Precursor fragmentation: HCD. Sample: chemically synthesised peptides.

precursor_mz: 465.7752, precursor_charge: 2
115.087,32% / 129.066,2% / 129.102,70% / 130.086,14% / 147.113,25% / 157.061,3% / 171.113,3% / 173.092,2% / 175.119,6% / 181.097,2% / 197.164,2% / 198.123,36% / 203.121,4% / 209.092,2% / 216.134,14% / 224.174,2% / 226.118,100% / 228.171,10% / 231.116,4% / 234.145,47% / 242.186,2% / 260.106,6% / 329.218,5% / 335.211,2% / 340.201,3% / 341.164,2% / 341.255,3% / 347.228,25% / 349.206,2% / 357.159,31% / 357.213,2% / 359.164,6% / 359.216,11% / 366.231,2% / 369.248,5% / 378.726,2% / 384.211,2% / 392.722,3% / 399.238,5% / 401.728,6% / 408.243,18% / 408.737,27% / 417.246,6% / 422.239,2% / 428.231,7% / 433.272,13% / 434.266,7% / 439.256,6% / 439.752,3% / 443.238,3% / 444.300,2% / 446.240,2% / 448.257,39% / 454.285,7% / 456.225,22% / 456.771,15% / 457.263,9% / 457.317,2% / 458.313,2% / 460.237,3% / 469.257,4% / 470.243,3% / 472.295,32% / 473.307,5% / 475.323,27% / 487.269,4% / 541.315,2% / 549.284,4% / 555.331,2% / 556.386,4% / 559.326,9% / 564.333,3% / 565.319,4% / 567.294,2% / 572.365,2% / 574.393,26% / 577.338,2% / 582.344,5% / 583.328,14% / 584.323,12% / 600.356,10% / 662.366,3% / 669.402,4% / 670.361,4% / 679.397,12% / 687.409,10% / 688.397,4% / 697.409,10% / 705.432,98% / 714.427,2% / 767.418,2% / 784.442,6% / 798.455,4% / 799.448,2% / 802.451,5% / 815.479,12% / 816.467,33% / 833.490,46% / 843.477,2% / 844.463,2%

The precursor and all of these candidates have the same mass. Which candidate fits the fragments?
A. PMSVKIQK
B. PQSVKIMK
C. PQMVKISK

Which one? C, PQMVKISK. Count the b and y ions that match: 5 for A, 7 for B and 16 for C.

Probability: 99%
Identified fragments:
- 147.113: y1
- 234.145: y2
- 347.228: y3
- 475.323: y4
- 574.393: y5
- 705.432: y6
- 833.490: y7
- 417.246: y7^2+
- 226.118: b2
- 357.159: b3
- 456.225: b4
- 584.323: b5
- 697.409: b6
- 349.206: b6^2+
- 784.442: b7
- 392.722: b7^2+
- 129.102: y1-H2O
- 130.086: y1-NH3
- 216.134: y2-H2O
- 329.218: y3-H2O
- 457.317: y4-H2O
- 556.386: y5-H2O
- 815.479: y7-H2O
- 816.467: y7-NH3
- 408.243: y7-H2O^2+
- 408.737: y7-NH3^2+
- 209.092: b2-NH3
- 567.294: b5-NH3
- 679.397: b6-H2O
- 340.201: b6-H2O^2+
- 767.418: b7-NH3
- 384.211: b7-NH3^2+
- 198.123: a2
- 428.231: a4
- 456.771: parent-H2O^2+
- 457.263: parent-NH3^2+
- 203.121: int(MV-CO)
- 228.171: int(VK)
- 231.116: int(MV)
- 242.186: int(KI)
- 260.106: int(QM)
- 341.255: int(VKI)
- 472.295: int(MVKI)
- 487.269: int(QMVK)